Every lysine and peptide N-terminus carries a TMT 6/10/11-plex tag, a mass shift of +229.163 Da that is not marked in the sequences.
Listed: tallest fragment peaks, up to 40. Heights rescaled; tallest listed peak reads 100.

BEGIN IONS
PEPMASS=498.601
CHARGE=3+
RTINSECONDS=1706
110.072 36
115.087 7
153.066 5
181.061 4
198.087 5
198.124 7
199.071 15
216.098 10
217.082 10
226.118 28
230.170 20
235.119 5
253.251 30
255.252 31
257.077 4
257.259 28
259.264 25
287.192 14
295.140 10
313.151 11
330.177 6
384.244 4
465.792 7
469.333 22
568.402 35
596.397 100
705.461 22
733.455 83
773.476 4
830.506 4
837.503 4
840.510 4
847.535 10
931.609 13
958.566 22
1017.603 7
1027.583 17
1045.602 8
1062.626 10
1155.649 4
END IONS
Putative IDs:
* GPLVHPQSQSQS, probability 99%
Molecular formula: C61[13C]4H105N18[15N]O21
Intensity explained: 69%
Cleavages seen: 7 of 11
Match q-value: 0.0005
Taxon: Pisum sativum
Cleavage: one end was not made by the enzyme
Explained peaks:
b1 +G 287.19
b2 +P 384.24
b4 +LV 596.40
b5 +H 733.46
b6 +P 830.51
b7 +Q 958.57
b8 +S 1045.60
y2-H2O 216.10
y2-NH3 217.08
b8-H2O 1027.58
b9-H2O 1155.65
a3 469.33
a4 568.40
a5 705.46
a8 1017.60
int(PQ-CO) 198.12
int(PQ) 226.12
int(HP) 235.12
int(PQS-H2O) 295.14
int(PQS) 313.15
imm(H) 110.07
intact tag 230.17

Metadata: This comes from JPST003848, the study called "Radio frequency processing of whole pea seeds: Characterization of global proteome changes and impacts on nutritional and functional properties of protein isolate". Source organism: Lathyrus oleraceus subsp. oleraceus. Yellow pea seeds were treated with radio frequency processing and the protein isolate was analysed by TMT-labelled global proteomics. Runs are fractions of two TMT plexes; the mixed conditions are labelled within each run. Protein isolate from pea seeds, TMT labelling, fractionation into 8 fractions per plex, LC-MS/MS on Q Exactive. Sample conditions: material: seed protein isolate. Enzymatic digestion was performed using trypsin. Tandem mass spectra were obtained on Q Exactive.